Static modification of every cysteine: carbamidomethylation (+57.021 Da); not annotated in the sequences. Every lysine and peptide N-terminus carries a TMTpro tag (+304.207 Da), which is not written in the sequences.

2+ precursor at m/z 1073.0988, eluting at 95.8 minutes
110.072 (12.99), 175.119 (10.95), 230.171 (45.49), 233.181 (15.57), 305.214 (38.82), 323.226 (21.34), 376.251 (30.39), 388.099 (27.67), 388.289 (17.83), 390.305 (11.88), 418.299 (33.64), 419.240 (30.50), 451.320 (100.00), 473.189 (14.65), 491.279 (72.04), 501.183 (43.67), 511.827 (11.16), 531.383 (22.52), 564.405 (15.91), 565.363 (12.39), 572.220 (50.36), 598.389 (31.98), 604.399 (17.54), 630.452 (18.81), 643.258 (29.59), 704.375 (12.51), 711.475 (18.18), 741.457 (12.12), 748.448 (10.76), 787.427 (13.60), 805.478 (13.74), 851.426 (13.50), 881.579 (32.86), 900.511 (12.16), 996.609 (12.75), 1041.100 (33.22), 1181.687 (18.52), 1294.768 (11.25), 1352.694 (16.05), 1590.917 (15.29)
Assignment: AN(deam)GM(ox)GVIGQDGLLFK 0.99
Modifications: deamidation on N2 and oxidation on M4; Monoisotopic mass: 2144.1797 Da; Precursor mass error: +1.6 ppm; Share of listed intensity explained: 46%; From protein: Exosome complex component RRP40 (EXOSC3, Q9NQT5); Location: 187-201; Protein's organism: Homo sapiens; Precursor neutral mass: 2144.183 Da
Identified fragments:
110.072 (12.99) = none, 175.119 (10.95) = none, 230.171 (45.49) = none, 233.181 (15.57) = none, 305.214 (38.82) = whole tag, 323.226 (21.34) = none, 376.251 (30.39) = b1, 388.099 (27.67) = none, 388.289 (17.83) = none, 390.305 (11.88) = none, 418.299 (33.64) = none, 419.240 (30.50) = none, 451.320 (100.00) = y1, 473.189 (14.65) = none, 491.279 (72.04) = b2, 501.183 (43.67) = none, 511.827 (11.16) = none, 531.383 (22.52) = none, 564.405 (15.91) = none, 565.363 (12.39) = none, 572.220 (50.36) = none, 598.389 (31.98) = y2, 604.399 (17.54) = none, 630.452 (18.81) = none, 643.258 (29.59) = none, 704.375 (12.51) = none, 711.475 (18.18) = y3, 741.457 (12.12) = none, 748.448 (10.76) = none, 787.427 (13.60) = b6-CH4SO, 805.478 (13.74) = none, 851.426 (13.50) = b6, 881.579 (32.86) = y5, 900.511 (12.16) = b7-CH4SO, 996.609 (12.75) = y6, 1041.100 (33.22) = p-CH4SO++, 1181.687 (18.52) = y8, 1294.768 (11.25) = y9, 1352.694 (16.05) = none, 1590.917 (15.29) = y13-CH4SO

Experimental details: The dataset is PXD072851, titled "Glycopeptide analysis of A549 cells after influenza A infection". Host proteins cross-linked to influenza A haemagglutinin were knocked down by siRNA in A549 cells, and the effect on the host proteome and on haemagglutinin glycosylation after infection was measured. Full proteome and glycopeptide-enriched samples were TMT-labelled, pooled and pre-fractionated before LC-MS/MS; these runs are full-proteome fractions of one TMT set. Sample details: organism: Homo sapiens; influenza A virus; strain: A549; material: cells; fraction: F13. Proteins were proteolysed with trypsin. Fragment ions were generated by HCD.